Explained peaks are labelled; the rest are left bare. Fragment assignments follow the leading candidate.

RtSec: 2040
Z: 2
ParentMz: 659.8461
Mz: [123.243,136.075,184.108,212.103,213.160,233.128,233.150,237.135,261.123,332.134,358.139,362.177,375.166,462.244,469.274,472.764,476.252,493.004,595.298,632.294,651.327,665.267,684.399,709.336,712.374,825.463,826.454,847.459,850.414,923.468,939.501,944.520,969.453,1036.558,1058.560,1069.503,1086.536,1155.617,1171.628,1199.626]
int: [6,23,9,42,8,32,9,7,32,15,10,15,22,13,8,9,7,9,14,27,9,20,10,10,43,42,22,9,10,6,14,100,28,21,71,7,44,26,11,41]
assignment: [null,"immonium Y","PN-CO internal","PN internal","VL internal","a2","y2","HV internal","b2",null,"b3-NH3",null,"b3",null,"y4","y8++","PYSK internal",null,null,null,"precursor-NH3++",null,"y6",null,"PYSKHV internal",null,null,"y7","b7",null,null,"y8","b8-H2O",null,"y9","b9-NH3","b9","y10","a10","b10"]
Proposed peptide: YPNPYSKHVLT, probability 99%
Mods: none
Mass error: +4.5 ppm
Matched intensity: 73%
Protein match: PRELI domain-containing protein 1, mitochondrial (PRELID1, Q9Y255)
Organism: Homo sapiens
Neutral mass: 1317.678 Da
Order not shown by the fragments: S6-K7, H8-V9

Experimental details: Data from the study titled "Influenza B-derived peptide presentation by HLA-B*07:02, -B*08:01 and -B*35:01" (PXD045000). Material from Homo sapiens was analysed. Experimental condition: strain: C1R.B*35:01; material: B-lymphoblastoid cells; genotype: transfected with HLA-B*35:01; treatment: uninfected; extract: HLA class I peptides immunopurified with W6/32 antibody; fraction: pool 4. Undigested sample; no protease applied. Instrument for these spectra: Q Exactive.